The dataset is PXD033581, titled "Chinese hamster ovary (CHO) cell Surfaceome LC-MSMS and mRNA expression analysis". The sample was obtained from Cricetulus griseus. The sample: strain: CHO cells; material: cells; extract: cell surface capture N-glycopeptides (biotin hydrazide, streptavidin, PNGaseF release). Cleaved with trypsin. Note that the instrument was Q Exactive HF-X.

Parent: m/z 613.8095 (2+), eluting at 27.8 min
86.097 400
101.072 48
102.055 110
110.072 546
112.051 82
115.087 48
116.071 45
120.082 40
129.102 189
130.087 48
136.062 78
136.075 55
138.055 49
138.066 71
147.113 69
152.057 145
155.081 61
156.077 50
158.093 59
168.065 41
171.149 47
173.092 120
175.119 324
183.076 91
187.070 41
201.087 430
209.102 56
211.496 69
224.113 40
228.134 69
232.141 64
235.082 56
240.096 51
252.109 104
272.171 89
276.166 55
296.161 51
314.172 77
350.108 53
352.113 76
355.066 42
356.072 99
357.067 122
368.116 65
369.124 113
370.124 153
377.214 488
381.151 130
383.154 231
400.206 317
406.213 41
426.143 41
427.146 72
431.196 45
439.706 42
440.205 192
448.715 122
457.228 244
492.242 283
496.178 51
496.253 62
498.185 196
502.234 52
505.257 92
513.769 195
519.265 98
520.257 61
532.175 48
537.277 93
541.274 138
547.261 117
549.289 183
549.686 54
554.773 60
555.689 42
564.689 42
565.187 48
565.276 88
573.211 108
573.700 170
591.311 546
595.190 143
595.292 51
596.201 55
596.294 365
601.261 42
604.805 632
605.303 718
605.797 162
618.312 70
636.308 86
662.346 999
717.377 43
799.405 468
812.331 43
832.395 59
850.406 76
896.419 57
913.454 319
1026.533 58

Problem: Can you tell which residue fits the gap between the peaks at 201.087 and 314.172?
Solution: Gap of 113.085 observed, consistent with residue mass 113.084 for leucine or isoleucine (L/I).

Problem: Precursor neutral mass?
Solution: Result 1225.604 Da; calc: (m/z − 1.00728) × 2.

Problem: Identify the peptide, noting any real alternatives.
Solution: EALNHAVN[Deamidated]TTR [firm]

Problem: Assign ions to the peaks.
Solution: 86.097 -> Imm-L/I, 102.055 -> a1, 110.072 -> Imm-H, 158.093 -> y1-NH3, 173.092 -> a2, 175.119 -> y1, 183.076 -> b2-H2O, 201.087 -> b2, 209.102 -> internal HA, 224.113 -> internal NH-CO, 228.134 -> internal LN, 252.109 -> internal NH, 276.166 -> y2, 296.161 -> y5^2, 314.172 -> b3, 377.214 -> y3, 400.206 -> y7^2, 448.715 -> y8-NH3^2, 457.228 -> y8^2, 492.242 -> y4, 505.257 -> y9-NH3^2, 513.769 -> y9^2, 537.277 -> a5, 547.261 -> b5-H2O, 549.289 -> y10^2, 565.276 -> b5, 591.311 -> y5, 604.805 -> precursor-H2O^2, 605.303 -> precursor-NH3^2, 636.308 -> b6, 662.346 -> y6, 799.405 -> y7, 832.395 -> b8-H2O, 850.406 -> b8, 896.419 -> y8-NH3, 913.454 -> y8, 1026.533 -> y9

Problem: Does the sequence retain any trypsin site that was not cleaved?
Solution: It has none.

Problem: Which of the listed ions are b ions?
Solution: b2, b3, b5, b6 and b8.

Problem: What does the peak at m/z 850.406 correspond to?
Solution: You are looking at b8 at m/z 850.406, which corresponds to the first 8 residues (EALNHAVN), charge 1+.